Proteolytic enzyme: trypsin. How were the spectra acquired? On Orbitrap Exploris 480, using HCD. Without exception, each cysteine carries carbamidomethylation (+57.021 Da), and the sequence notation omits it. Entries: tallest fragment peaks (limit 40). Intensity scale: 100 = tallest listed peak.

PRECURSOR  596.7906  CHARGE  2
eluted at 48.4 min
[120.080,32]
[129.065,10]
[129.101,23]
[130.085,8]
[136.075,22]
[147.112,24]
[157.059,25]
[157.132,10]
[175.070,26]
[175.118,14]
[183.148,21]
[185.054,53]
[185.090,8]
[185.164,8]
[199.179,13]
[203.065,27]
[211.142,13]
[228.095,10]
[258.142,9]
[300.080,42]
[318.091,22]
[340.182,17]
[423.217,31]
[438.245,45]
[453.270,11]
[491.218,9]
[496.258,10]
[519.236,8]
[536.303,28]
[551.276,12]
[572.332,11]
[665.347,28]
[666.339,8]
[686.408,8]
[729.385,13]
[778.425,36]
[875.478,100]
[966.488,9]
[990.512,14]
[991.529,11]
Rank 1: N[+0.9840]SDPLEIFEK, probability 98%
Mods: deamidation on N1; Chemical formula: C53H81N11O20; Calculated monoisotopic mass: 1191.5659 Da; Intensity explained: 74%; Bond coverage: 7 of 9; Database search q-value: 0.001; Precursor neutral mass: 1191.567 Da; Order taken from the database: N1-S2, F8-E9
Ion assignments: y7 875.48; b2-H2O 185.05; y7^2 438.25; b3-H2O 300.08; y6 778.43; immonium F 120.08; y3 423.22; y4 536.30; y5 665.35; b2 203.07; a2 175.07; y1 147.11; y1-H2O 129.10; b3 318.09; int PL-CO 183.15; int PLE 340.18; y8 990.51; int PL 211.14; int PLEI 453.27; y2-H2O 258.14; y1-NH3 130.09